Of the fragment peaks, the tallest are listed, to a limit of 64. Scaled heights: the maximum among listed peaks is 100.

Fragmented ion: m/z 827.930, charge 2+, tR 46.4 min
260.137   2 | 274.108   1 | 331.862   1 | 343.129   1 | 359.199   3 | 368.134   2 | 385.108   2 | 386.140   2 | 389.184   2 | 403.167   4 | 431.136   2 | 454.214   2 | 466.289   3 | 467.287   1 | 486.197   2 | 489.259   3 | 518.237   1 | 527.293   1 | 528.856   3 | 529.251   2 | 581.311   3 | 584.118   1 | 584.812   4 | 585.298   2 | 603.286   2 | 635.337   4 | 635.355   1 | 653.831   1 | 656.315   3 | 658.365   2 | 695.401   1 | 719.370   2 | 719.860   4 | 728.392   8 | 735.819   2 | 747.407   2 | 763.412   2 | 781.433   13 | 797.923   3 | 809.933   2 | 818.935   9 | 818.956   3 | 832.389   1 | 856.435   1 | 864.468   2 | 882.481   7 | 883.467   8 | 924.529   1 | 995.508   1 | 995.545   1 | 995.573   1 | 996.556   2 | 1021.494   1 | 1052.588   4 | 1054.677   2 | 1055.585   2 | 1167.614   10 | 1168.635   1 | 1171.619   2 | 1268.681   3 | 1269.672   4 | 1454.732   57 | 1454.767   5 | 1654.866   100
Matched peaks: y3 466.289, y4 581.311, y6 781.433, y7 882.481, y8 995.573, y9 1052.588, y10 1167.614, y12 1454.732, b5 603.286, y6-H2O 763.412, y7-H2O 864.468, y12-NH3 2+ 719.370, b8-H2O 856.435, p-H2O 2+ 818.935, p 1654.866, int. TDG 274.108, int. GLTS 359.199, int. WTD 403.167
Proposed peptide: TVWTDGLTSLDRYK
Match confidence: 0.99
Mods: none | Molecular formula: C74H115N19O24 | Share of listed intensity explained: 68% | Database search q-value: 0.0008 | Measured neutral mass: 1653.845 Da | Order taken from the database: T1-V2, W3-T4, S9-L10, R12-K14

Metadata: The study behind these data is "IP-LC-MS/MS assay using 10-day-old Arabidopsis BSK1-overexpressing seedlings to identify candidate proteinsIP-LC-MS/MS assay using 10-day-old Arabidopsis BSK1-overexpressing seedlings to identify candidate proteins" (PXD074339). Species of origin: Arabidopsis thaliana. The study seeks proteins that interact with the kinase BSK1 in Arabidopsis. Sample details: material: seedlings; time: 10 days; extract: anti-GFP immunoprecipitation. Peptides were generated by digestion with trypsin. These are CID spectra acquired on timsTOF Pro.